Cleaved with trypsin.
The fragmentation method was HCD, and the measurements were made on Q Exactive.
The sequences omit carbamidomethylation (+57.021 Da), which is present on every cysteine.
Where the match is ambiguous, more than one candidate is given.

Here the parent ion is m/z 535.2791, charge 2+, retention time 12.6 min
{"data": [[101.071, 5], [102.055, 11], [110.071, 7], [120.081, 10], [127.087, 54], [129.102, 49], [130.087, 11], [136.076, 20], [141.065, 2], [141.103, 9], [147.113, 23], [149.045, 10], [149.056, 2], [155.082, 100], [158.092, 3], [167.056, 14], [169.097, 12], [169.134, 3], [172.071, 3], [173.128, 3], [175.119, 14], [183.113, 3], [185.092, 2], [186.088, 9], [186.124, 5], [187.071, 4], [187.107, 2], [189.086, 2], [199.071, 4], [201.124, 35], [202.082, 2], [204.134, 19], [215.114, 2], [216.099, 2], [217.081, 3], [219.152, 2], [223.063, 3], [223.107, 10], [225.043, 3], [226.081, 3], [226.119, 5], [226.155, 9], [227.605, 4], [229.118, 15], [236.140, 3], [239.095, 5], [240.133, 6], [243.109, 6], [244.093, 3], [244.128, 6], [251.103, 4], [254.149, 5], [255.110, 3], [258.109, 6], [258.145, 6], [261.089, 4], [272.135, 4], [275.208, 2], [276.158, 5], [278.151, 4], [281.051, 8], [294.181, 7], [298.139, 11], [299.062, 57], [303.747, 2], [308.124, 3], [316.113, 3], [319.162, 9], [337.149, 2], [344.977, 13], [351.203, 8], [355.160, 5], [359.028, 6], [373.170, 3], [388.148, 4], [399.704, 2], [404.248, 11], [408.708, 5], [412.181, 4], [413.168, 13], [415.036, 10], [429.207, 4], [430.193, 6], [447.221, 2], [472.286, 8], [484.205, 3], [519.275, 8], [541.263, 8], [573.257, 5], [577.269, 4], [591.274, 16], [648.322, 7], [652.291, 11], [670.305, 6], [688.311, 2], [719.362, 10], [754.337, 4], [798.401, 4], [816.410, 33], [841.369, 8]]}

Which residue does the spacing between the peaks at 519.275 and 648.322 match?
Delta = 129.047; match: glutamate (E) (residue mass 129.043).

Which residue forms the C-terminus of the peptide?
Lysine, K.

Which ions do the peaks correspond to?
147.113 [y1 +K] | 276.158 [y2 +E] | 404.248 [y3 +K] | 519.275 [y4 +D] | 648.322 [y5 +E] | 719.362 [y6 +A] | 816.410 [y7 +P] | 408.708 [y7²⁺] | 155.082 [b2 +GP] | 254.149 [b3 +V] | 351.203 [b4 +P] | 129.102 [y1-H2O] | 130.087 [y1-NH3] | 258.145 [y2-H2O] | 798.401 [y7-H2O] | 399.704 [y7-H2O²⁺] | 236.140 [b3-H2O] | 127.087 [a2] | 226.155 [a3] | 294.181 [int. PVP] | 298.139 [int. PAE] | 316.113 [int. AED] | 355.160 [int. EDK-H2O] | 373.170 [int. EDK] | 413.168 [int. PAED] | 541.263 [int. PAEDK] | 670.305 [int. PAEDKE] | 102.055 [immonium E]

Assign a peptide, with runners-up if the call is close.
1. GPVPAEDKEK (secure)

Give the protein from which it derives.
Transmembrane protein 120 homolog (CG32795, Q9U1M2), residues 64 to 73.

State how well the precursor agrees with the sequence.
Theoretical m/z 535.2798; mass error -1.4 ppm.

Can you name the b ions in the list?
b2, b3 and b4.

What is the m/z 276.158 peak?
The identity of the m/z 276.158 peak is y2: the last 2 residues (EK), charge 1+.